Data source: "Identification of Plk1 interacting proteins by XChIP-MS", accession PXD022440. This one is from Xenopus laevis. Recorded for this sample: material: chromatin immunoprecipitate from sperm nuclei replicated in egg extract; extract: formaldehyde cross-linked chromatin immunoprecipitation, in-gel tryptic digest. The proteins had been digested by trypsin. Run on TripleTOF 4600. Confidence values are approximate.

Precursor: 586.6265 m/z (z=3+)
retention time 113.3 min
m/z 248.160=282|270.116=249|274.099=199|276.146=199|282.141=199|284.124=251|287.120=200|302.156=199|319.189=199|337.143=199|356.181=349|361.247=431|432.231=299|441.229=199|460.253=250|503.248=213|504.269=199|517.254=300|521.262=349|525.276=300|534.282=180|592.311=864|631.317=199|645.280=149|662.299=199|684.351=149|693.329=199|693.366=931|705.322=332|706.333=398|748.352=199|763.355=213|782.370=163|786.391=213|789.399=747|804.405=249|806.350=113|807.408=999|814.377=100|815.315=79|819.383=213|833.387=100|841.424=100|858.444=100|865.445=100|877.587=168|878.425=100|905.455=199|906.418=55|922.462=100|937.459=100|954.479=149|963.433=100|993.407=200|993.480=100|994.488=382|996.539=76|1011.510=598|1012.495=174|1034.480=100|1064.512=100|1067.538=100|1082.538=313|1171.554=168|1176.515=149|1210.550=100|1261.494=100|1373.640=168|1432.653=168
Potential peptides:
1. AAFGLSEAGFNTAC[+57.0215]ITK (99%)
Formula: C77H120N20O25S | Mass error: +7.0 ppm | Explained intensity: 41% | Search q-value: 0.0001 | Neutral mass: 1756.858 Da
Fragment matches: y2 (248.16); y3 (361.25); b5 (460.25); y5 (592.31); y6 (693.37); b9-H2O (786.39); y7-H2O (789.40); b9 (804.41); y7 (807.41); y8-NH3 (937.46); y8 (954.48); y9-H2O (993.48); y9-NH3 (994.49); y9 (1011.51); y10-H2O (1064.51); y10 (1082.54)